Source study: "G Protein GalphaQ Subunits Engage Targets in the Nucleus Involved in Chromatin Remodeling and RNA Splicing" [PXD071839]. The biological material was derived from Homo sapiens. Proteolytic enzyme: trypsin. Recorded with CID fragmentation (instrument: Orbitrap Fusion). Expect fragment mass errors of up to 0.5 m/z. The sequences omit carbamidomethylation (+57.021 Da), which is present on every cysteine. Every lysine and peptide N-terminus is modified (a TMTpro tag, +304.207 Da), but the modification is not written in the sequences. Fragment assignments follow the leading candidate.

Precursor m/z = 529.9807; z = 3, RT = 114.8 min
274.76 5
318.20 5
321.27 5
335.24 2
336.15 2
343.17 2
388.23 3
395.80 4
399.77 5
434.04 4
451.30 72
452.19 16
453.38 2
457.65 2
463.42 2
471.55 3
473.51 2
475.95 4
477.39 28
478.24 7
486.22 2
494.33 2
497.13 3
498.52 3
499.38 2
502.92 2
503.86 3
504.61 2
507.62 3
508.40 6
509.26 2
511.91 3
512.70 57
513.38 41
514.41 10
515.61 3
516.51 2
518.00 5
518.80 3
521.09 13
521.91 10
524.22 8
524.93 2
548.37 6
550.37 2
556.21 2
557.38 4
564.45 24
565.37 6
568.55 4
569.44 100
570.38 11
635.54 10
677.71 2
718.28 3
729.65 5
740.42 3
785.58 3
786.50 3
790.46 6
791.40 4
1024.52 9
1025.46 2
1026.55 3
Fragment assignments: y(4)^2 (399.77), y(1) (451.30), y(1) isotope (452.19), b(5)^2 (477.39), b(6)^2 (512.70), y(2) (564.45), y(2) isotope (565.37), b(7)^2 (569.44), y(3) (635.54), b(4) (790.46), b(6) (1024.52), b(6) isotope (1025.46), y(6) (1026.55)
Candidate sequences:
- EQDLYALK (0.99)
Mods: only the fixed ones
Theoretical neutral mass: 1586.9165 Da
Explained intensity: 59%
Protein match: LysM and putative peptidoglycan-binding domain-containing protein 4 (LYSMD4, Q5XG99)